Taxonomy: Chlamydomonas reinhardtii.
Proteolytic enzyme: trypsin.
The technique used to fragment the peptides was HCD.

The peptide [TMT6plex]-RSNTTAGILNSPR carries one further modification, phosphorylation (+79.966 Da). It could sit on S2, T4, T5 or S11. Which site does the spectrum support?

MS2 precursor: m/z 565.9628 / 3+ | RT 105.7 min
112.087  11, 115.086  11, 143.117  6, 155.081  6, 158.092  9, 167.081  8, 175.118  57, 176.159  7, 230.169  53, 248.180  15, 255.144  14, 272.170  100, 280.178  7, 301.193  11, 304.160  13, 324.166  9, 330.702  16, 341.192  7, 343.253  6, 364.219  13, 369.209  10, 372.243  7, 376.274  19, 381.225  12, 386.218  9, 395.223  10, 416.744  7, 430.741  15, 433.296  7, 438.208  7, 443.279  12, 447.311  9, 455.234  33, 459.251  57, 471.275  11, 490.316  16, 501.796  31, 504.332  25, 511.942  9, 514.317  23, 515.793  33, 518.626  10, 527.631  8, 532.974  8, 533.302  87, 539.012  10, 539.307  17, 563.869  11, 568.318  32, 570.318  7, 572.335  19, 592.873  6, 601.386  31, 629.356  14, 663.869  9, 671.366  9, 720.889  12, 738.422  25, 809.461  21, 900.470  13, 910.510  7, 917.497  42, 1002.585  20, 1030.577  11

Placement on S11 fits b7^2+ at 459.251, b8^2+ at 515.793 and b7 at 917.497; placement on T5 does not. The modification must be on S11, not on T4, to fit b7^2+ at 459.251, b8^2+ at 515.793 and b7 at 917.497. The ion evidence from b7^2+ at 459.251, b8^2+ at 515.793 and b7 at 917.497 matches a modified S11 and not a modification on S2. S11 bears the modification, and the peptide is [TMT6plex]-RSNTTAGILNS[Phospho]PR.

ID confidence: 0.99
Labelled peaks:
  112.087 R-NH3 immonium
  158.092 y1-NH3
  175.118 y1
  230.169 tag ion
  255.144 y2-NH3
  272.170 y2
  341.192 y3-H3PO4
  386.218 b5-H2O^2+
  395.223 b5^2+
  430.741 b6^2+
  455.234 y4-H3PO4
  459.251 b7^2+
  515.793 b8^2+
  533.302 precursor-H3PO4^3+
  568.318 y5-H3PO4
  570.318 b3-NH3
  572.335 b9^2+
  629.356 b10^2+
  663.869 b11-H3PO4^2+
  671.366 b4-NH3
  738.422 y7-H3PO4
  809.461 y8-H3PO4
  900.470 b7-NH3
  910.510 y9-H3PO4
  917.497 b7
  1002.585 a8
  1030.577 b8